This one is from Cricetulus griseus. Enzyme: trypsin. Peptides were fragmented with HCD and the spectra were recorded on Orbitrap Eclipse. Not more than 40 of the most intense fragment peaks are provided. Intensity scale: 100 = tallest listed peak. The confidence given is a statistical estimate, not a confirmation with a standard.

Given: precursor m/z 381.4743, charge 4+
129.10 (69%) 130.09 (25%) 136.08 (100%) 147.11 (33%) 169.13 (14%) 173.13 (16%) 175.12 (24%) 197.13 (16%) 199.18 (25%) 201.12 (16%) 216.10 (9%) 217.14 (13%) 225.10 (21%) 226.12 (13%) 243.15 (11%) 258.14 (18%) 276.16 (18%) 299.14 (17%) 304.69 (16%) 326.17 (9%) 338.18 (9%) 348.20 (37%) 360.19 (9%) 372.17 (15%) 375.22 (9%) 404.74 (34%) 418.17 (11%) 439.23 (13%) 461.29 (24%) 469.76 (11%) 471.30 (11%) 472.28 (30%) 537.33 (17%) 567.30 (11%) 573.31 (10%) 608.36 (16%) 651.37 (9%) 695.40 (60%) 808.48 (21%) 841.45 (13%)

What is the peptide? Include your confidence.
VTNSSIIISHRPAK, 0.99

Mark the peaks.
m/z 147.11: y1 +K
m/z 471.30: y4 +RPA
m/z 608.36: y5 +H
m/z 304.69: y5 2+
m/z 695.40: y6 +S
m/z 348.20: y6 2+
m/z 808.48: y7 +I
m/z 404.74: y7 2+
m/z 461.29: y8 2+ +I
m/z 201.12: b2 +VT
m/z 129.10: y1-H2O
m/z 130.09: y1-NH3
m/z 173.13: a2
m/z 338.18: int ISH

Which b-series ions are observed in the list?
b2.

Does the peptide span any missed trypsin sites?
No missed cleavages.

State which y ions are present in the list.
y1, y4, y5, y6, y7 and y8.